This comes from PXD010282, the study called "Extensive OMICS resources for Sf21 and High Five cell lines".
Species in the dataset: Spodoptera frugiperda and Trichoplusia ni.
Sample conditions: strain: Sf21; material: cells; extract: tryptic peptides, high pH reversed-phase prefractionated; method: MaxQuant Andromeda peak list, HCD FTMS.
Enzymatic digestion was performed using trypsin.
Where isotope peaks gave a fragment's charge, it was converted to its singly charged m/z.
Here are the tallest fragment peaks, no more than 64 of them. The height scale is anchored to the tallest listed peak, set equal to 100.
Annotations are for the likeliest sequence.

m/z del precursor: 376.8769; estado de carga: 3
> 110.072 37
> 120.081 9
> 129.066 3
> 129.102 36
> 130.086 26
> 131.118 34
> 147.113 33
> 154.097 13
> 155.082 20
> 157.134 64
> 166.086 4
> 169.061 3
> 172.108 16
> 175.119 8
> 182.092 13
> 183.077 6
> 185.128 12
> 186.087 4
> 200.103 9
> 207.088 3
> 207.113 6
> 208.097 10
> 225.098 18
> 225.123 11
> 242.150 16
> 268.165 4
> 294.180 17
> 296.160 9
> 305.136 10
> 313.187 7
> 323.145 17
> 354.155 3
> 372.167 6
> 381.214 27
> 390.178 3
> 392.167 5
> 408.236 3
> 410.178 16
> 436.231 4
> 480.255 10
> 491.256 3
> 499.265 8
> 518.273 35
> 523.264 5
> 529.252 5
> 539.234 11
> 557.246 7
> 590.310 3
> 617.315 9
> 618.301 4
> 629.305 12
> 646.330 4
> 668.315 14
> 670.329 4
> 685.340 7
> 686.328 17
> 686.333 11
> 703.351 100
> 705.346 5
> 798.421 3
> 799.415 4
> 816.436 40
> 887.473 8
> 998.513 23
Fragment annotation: [(110.072, "immonium H"), (120.081, "immonium F"), (129.102, "y1-H2O"), (130.086, "y1-NH3"), (147.113, "y1"), (157.134, "internal AL-CO"), (172.108, "internal QA-CO"), (185.128, "internal AL"), (186.087, "internal GQ"), (200.103, "internal QA"), (207.088, "internal HS-H2O"), (225.098, "internal HS"), (225.123, "b2-NH3"), (242.150, "b2"), (294.180, "y2"), (296.160, "b3-NH3"), (313.187, "b3"), (323.145, "internal GQH"), (354.155, "internal HSF-H2O"), (372.167, "internal HSF"), (381.214, "y3"), (410.178, "internal GQHS"), (436.231, "internal LGQH"), (499.265, "y9-H2O^2"), (518.273, "y4"), (629.305, "y5-NH3"), (646.330, "y5"), (685.340, "y6-H2O"), (686.328, "y6-NH3"), (703.351, "y6"), (798.421, "y7-H2O"), (799.415, "y7-NH3"), (816.436, "y7"), (887.473, "y8"), (998.513, "y9-NH3")]
Ranked matches:
1. IQALGQHSFK (0.50)
2. IQAIGQHSFK (0.50)
Measured neutral mass: 1127.609 Da